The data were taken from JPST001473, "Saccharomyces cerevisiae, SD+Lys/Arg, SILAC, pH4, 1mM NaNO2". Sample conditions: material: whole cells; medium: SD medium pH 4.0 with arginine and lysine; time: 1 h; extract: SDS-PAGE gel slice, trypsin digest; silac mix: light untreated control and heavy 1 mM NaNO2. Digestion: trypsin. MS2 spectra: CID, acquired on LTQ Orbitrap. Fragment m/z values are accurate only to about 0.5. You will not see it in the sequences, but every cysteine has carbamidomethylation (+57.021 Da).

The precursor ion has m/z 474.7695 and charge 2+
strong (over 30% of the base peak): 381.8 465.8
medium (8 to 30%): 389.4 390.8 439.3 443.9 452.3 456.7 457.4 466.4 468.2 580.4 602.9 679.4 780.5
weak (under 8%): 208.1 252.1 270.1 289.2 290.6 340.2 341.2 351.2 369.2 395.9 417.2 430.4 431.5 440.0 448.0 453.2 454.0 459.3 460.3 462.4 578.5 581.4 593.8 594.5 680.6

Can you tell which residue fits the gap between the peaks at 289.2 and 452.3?
The residue mass of tyrosine (Y) is 163.1, which matches the gap of 163.1.

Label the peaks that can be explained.
y2 +NR: 289.2
y3 +Y: 452.3
y4 +K: 580.4
y5 +V: 679.4
y5^2+: 340.2
y6 +T: 780.5
y6^2+: 390.8
y7^2+ +P: 439.3
b3 +APT: 270.1
b4 +V: 369.2
y6-18^2+: 381.8
b4-18: 351.2
a4: 341.2
precursor-18^2+: 465.8
y3 13C: 453.2
y4 13C: 581.4
y5 13C: 680.6

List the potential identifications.
APTVKYNR (confidence 0.99)